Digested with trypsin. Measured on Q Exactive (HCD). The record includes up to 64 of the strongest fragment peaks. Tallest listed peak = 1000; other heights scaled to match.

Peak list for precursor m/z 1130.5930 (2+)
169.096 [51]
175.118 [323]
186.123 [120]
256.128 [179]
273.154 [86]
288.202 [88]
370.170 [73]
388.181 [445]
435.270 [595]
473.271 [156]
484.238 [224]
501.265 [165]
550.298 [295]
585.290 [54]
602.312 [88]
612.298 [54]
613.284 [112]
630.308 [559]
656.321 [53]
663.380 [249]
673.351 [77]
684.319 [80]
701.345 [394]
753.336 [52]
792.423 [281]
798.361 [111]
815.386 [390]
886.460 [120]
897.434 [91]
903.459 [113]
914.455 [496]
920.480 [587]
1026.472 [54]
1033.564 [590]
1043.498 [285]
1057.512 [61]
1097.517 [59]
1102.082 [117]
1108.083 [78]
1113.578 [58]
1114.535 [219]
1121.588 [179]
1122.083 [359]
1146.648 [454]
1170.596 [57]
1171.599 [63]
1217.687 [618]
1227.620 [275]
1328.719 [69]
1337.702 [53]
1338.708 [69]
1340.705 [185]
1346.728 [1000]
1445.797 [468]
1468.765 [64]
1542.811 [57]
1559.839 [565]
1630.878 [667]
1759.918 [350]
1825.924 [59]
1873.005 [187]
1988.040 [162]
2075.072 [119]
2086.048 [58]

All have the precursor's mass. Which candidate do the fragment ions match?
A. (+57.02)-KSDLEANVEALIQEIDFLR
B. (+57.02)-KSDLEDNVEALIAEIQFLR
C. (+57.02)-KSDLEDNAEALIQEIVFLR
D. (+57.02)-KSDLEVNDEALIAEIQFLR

(+57.02)-KSDLEANVEALIQEIDFLR, candidate A. In terms of matched b and y ions, the counts are 33 for A, 15 for B, 15 for C and 15 for D.

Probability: 0.90
Annotated peaks: 1346.728 -> y11, 1630.878 -> y14, 1217.687 -> y10, 435.270 -> y3, 1033.564 -> y8, 920.480 -> y7, 1559.839 -> y13, 630.308 -> b5, 914.455 -> b8, 1445.797 -> y12, 1146.648 -> y9, 388.181 -> b3, 701.345 -> b6, 815.386 -> b7, 1122.083 -> precursor-NH3^2, 1759.918 -> y15, 175.118 -> y1, 550.298 -> y4, 1043.498 -> b9, 792.423 -> y6, 1227.620 -> b11, 663.380 -> y5, 484.238 -> b4-NH3, 1114.535 -> b10, 1873.005 -> y16, 1340.705 -> b12, 256.128 -> b2-NH3, 1121.588 -> precursor-H2O^2, 501.265 -> b4, 1988.040 -> y17, 473.271 -> a4, 186.123 -> b1, 886.460 -> a8, 2075.072 -> y18, 903.459 -> y7-NH3, 613.284 -> b5-NH3, 798.361 -> b7-NH3, 897.434 -> b8-NH3, 288.202 -> y2, 602.312 -> a5, 273.154 -> b2, 684.319 -> b6-NH3, 673.351 -> a6, 370.170 -> b3-H2O, 1328.719 -> y11-H2O, 1468.765 -> b13, 1097.517 -> b10-NH3, 1825.924 -> b16, 2086.048 -> b18, 1542.811 -> y13-NH3, 1026.472 -> b9-NH3, 612.298 -> b5-H2O